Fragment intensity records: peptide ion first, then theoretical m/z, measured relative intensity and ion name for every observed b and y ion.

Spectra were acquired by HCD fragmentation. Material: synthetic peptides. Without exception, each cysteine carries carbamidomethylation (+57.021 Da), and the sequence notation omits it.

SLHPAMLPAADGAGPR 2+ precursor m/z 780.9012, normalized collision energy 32
(1223.620, 100) y_13 | (1126.567, 10) y_12 | (1055.530, 8) y_11 | (924.490, 10) y_10 | (811.406, 36) y_9 | (750.397, 5) b_7 | (680.843, 6) y_14(2+) | (643.316, 2) y_7
(637.313, 6) b_6 | (612.314, 3) y_13(2+) | (572.279, 2) y_6 | (506.272, 3) b_5 | (457.252, 31) y_5 | (406.206, 1) y_9(2+) | (338.182, 47) b_3 | (201.123, 2) b_2
(175.119, 5) y_1

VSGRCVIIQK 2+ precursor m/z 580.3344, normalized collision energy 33
(1060.593, 4) y_9 | (1013.556, 33) b_9 | (973.561, 4) y_8 | (885.497, 90) b_8 | (772.413, 100) b_7 | (659.329, 33) b_6 | (560.261, 8) b_5 | (530.800, 8) y_9(2+)
(507.282, 4) b_9(2+) | (501.340, 3) y_4 | (400.230, 3) b_4 | (388.255, 14) y_3 | (386.710, 14) b_7(2+) | (330.168, 12) b_6(2+) | (275.171, 23) y_2 | (187.108, 3) b_2
(147.113, 35) y_1

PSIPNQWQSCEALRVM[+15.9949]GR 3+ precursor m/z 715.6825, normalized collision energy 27
(1024.494, 6) y_17(2+) | (980.978, 5) y_16(2+) | (924.436, 100) y_15(2+) | (883.936, 1) b_15(2+) | (875.909, 4) y_14(2+) | (818.888, 4) y_13(2+) | (754.858, 8) y_12(2+) | (661.819, 4) y_11(2+)
(597.790, 3) y_10(2+) | (298.176, 7) b_3 | (185.092, 14) b_2 | (175.119, 2) y_1

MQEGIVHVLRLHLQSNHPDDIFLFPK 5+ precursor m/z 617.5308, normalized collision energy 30
(1217.126, 2) b_21(2+) | (1091.577, 16) y_9 | (994.524, 9) y_8 | (928.502, 8) b_16(2+) | (899.166, 5) y_23(3+) | (898.471, 2) b_23(3+) | (879.497, 10) y_7 | (860.776, 4) b_22(3+)
(842.464, 10) y_21(3+) | (811.753, 20) b_21(3+) | (809.441, 20) y_20(3+) | (774.059, 10) b_20(3+) | (763.755, 12) y_19(3+) | (730.732, 6) y_18(3+) | (715.359, 4) y_12(2+) | (707.393, 38) b_12(2+)
(651.386, 8) y_5 | (619.337, 1) b_16(3+) | (614.822, 4) y_10(2+) | (546.292, 50) y_9(2+) | (504.318, 4) y_4 | (398.195, 1) b_7(2+) | (391.234, 16) y_3 | (389.149, 5) b_3
(260.106, 28) b_2 | (244.166, 100) y_2 | (147.113, 16) y_1

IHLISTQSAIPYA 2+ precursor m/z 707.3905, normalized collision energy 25
(1064.610, 65) b_10 | (951.526, 19) b_9 | (880.489, 3) b_8 | (793.457, 3) b_7 | (665.398, 1) b_6 | (662.867, 1) b_12(2+) | (581.335, 3) b_11(2+) | (532.809, 2) b_10(2+)
(477.318, 3) b_4 | (476.267, 2) b_9(2+) | (463.255, 3) y_4 | (440.748, 1) b_8(2+) | (364.234, 2) b_3 | (350.171, 100) y_3 | (253.118, 10) y_2